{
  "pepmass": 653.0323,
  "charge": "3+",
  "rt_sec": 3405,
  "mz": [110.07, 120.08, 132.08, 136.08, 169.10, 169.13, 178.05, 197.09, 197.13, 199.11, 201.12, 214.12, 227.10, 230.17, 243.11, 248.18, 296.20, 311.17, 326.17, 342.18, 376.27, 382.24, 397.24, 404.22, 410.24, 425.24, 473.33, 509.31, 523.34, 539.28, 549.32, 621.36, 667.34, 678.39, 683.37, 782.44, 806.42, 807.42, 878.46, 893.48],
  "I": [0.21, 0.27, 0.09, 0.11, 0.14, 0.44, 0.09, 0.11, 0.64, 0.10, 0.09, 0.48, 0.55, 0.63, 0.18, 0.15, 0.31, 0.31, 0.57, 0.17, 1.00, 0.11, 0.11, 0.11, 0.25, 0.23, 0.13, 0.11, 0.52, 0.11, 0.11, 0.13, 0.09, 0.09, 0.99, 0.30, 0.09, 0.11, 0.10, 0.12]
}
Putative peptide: VNPVVPEVVNQVC[+57.0215]FK[+229.1629]
Chance of being right: 99%
Precursor error: +2.3 ppm | Backbone bonds with an ion: 8 of 14 | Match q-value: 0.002 | Precursor neutral mass: 1956.075 Da
Interpreted peaks:
120.08,imm(F)
169.13,internal PV-CO
197.09,b2-NH3
197.13,internal PV
199.11,internal PE-CO
214.12,b2
227.10,internal PE
230.17,tag ion
243.11,internal NQ
296.20,internal PVV
311.17,b3
326.17,internal VPE
342.18,internal VNQ
376.27,y1
382.24,a4
410.24,b4
425.24,internal VVPE
509.31,b5
523.34,y2
539.28,internal PEVVN
621.36,internal PVVPEV
667.34,internal PEVVNQ
683.37,y3
782.44,y4

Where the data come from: The protease used was trypsin.